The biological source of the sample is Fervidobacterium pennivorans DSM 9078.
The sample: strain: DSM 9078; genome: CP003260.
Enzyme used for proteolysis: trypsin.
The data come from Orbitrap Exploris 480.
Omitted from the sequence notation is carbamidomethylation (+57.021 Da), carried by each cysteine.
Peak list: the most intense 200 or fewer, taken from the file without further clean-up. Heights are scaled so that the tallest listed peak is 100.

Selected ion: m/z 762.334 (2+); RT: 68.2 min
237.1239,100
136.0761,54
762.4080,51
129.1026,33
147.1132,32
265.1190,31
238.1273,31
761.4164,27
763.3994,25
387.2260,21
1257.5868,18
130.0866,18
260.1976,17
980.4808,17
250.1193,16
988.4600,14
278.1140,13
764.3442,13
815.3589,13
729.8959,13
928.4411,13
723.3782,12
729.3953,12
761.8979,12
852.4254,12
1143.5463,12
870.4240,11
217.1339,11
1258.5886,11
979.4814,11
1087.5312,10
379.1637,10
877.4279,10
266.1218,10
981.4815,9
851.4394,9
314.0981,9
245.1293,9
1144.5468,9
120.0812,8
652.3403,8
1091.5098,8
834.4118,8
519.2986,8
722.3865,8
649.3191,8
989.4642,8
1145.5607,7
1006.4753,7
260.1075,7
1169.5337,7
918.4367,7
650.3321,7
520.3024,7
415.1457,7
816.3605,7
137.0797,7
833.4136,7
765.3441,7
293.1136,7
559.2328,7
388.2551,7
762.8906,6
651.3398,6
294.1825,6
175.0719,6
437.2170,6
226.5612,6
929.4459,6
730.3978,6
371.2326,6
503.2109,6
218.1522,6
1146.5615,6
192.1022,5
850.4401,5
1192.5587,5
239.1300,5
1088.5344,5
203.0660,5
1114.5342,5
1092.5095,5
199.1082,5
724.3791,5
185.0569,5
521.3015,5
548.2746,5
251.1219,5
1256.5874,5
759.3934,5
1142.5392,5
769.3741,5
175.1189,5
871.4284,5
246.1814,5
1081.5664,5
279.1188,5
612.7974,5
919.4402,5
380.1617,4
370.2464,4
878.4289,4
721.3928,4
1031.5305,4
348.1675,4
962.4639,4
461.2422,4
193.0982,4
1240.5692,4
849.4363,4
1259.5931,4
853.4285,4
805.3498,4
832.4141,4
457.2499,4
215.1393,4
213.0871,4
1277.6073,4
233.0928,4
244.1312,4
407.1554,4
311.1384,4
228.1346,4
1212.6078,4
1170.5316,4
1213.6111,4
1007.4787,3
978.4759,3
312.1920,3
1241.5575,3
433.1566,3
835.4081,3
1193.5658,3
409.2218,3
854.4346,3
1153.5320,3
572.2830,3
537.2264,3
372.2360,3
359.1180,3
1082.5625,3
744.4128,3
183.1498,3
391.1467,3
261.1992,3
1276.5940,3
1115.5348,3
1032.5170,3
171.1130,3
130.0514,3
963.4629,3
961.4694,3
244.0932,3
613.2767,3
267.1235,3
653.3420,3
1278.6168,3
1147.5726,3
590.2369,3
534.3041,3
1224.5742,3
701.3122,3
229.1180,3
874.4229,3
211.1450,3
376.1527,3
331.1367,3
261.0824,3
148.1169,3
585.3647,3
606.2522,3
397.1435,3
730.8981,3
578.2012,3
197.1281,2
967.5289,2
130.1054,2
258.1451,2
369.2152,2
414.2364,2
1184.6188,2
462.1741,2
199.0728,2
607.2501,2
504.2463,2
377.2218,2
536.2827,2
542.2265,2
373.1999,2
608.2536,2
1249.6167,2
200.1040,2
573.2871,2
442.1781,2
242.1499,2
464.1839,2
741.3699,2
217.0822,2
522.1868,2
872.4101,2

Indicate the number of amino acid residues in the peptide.
Residues: 12.

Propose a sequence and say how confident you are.
DSETYINEDYFK [highly likely]

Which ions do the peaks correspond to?
120.0812 [imm(F)]; 129.1026 [y1-H2O]; 130.0866 [y1-NH3]; 130.1054 [y1-H2O isotope]; 136.0761 [imm(Y)]; 137.0797 [imm(Y) isotope]; 147.1132 [y1]; 148.1169 [y1 isotope]; 175.0719 [a2]; 185.0569 [b2-H2O]; 203.0660 [b2]; 294.1825 [y2]; 314.0981 [b3-H2O]; 359.1180 [int(NED)]; 415.1457 [b4-H2O]; 433.1566 [b4]; 457.2499 [y3]; 522.1868 [int(NEDY)]; 578.2012 [b5-H2O]; 701.3122 [y5]; 805.3498 [b7-H2O]; 815.3589 [y6]; 816.3605 [y6 isotope]; 928.4411 [y7]; 929.4459 [y7 isotope]; 1091.5098 [y8]; 1092.5095 [y8 isotope]; 1192.5587 [y9]; 1193.5658 [y9 isotope]

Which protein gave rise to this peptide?
Maltose/maltodextrin transport system permease protein (Ferpe_0983, H9UC50), residues 202 to 213.